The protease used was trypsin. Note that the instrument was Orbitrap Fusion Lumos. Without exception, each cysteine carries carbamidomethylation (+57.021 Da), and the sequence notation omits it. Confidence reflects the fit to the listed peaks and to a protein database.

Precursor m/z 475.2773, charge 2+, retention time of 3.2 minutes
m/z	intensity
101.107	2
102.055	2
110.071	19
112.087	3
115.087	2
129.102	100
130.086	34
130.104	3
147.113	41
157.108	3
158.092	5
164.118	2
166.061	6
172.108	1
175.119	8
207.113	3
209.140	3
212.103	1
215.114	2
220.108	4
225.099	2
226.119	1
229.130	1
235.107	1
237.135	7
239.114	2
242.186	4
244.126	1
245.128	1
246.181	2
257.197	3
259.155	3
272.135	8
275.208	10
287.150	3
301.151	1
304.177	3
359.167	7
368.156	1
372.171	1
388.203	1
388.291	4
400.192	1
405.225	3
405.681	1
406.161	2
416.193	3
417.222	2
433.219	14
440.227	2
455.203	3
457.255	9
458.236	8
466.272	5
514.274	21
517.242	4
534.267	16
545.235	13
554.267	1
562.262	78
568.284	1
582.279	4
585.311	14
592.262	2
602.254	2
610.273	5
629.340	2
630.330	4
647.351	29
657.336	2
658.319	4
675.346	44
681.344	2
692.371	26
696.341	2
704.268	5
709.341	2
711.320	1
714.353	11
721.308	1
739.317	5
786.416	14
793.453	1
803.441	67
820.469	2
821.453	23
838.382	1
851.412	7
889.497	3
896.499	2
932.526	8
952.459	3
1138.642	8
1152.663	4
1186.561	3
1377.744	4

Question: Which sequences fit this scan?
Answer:
- RFEELKK 0.99

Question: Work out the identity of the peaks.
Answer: y1 at 147.113 | y2 at 275.208 | y3 at 388.291 | y6 at 793.453 | b2 at 304.177 | b3 at 433.219 | b4 at 562.262 | b5 at 675.346 | b6 at 803.441 | y1-H2O at 129.102 | y1-NH3 at 130.086 | y2-H2O at 257.197 | b2-NH3 at 287.150 | b3-NH3 at 416.193 | b4-NH3 at 545.235 | b5-H2O at 657.336 | b5-NH3 at 658.319 | b6-NH3 at 786.416 | a3 at 405.225 | a4 at 534.267 | a5 at 647.351 | prec-H2O 2+ at 466.272 | int(LK) at 242.186 | int(FEE) at 406.161 | immonium K at 101.107 | immonium E at 102.055 | immonium R-NH3 at 112.087 | y1-H2O iso1 at 130.104

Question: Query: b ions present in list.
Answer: b2, b3, b4, b5 and b6.